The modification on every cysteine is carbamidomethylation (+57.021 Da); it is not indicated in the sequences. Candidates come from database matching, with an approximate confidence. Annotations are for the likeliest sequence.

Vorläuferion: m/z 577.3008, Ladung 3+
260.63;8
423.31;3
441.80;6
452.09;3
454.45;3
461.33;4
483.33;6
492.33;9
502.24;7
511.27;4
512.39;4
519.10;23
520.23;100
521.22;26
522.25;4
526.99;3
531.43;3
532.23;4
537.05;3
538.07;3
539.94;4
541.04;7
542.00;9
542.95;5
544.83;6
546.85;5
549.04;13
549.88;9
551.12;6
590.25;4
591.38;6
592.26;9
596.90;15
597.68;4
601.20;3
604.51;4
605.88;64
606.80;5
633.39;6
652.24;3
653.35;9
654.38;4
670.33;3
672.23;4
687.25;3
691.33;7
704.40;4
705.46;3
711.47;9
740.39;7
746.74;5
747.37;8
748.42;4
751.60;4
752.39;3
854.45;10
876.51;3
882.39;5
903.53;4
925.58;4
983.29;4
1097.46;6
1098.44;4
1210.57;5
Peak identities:
ion	m/z
y(4)	423.31
y(5)	520.23
y(5)(2+)	260.63
y(6)	633.39
y(7)	747.37
y(8)	876.51
b(4)	461.33
b(5)	590.25
b(6)	691.33
b(7)	854.45
b(8)(2+)	492.33
b(9)	1097.46
b(9)(2+)	549.04
b(10)	1210.57
b(10)(2+)	605.88
y(5)-18	502.24
b(10)-18(2+)	596.90
y(5)+i	521.22
y(7)+i	748.42
b(9)+i	1098.44
Rank 1: K[Label:2H(4)]QAEETYENIPGQSK[Label:2H(4)]
Match probability: 0.99
Formula: C73H108[2H]8N20O28; Cleavages seen: 8 of 14; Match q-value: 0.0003; Measured neutral mass: 1728.881 Da

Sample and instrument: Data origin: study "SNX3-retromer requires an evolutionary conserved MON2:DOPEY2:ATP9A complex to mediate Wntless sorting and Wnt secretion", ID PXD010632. The sample was prepared from Homo sapiens. Conditions of this sample: strain: RPE-1; material: cell lysate; extract: GFP nanotrap immunoprecipitation; silac channels: GFP (light), GFP-SNX3 (medium), GFP-SNX12 (heavy). Cleavage enzyme: trypsin. The measurements used LTQ Orbitrap Velos as the mass spectrometer and CID for fragmentation. Expect fragment mass errors of up to 0.5 m/z.